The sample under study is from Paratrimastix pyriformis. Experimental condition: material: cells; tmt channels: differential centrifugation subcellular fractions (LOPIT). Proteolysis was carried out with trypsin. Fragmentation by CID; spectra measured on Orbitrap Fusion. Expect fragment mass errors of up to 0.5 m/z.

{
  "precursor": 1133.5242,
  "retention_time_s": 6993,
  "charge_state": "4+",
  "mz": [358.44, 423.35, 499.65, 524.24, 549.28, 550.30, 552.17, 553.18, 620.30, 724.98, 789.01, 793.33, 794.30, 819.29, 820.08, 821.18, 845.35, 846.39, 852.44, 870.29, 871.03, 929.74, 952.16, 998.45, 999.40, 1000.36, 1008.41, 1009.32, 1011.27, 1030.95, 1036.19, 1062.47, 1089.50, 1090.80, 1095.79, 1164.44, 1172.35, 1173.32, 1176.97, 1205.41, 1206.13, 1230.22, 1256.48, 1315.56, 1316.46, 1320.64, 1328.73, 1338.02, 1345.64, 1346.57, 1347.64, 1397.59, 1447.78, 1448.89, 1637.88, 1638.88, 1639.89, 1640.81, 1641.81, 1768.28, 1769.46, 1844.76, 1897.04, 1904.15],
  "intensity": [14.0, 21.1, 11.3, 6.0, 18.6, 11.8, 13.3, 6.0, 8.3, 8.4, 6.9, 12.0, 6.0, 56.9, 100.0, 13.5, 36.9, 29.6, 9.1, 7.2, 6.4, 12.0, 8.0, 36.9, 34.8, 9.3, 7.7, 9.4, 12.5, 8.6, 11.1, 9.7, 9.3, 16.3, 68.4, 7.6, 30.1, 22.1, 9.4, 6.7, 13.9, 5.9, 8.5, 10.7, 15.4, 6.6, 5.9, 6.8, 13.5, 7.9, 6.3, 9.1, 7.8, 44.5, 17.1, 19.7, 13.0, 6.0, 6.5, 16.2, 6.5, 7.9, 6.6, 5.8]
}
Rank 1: [+229.1629]-GAPPQGNM[+15.9949]PPQQGAYYGYGYPAYGYPPQGSYYPQAPYGGR
Estimated confidence: 90%
Alternatives: -
Molecular formula: C207[13C]4H285N50[15N]O60S
Monoisotopic mass: 4530.0643 Da
Intensity explained: 46%
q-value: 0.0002
Peaks accounted for:
549.28 → y5
620.30 → y6 +A
845.35 → y8 +PQ
423.35 → y8^2+
1008.41 → y9 +Y
1315.56 → y12 +GSY
1637.88 → y15 +PPQ
819.29 → y15^2+
929.74 → y17^2+ +GY
1011.27 → y18^2+ +Y
1176.97 → y21^2+ +YPA
1205.41 → y22^2+ +G
358.44 → b2 +[+229.1629]-GA
552.17 → b4 +PP
998.45 → b8
1320.64 → b11 +PPQ
1448.89 → b12 +Q
724.98 → b12^2+
789.01 → b14^2+ +GA
952.16 → b16^2+ +YY
1090.80 → b19^2+ +GYG
1172.35 → b20^2+ +Y
1256.48 → b22^2+ +PA
1338.02 → b23^2+ +Y
1447.78 → b25^2+ +GY
1328.73 → b23-H2O^2+
553.18 → b4 iso1
1638.88 → y15 iso1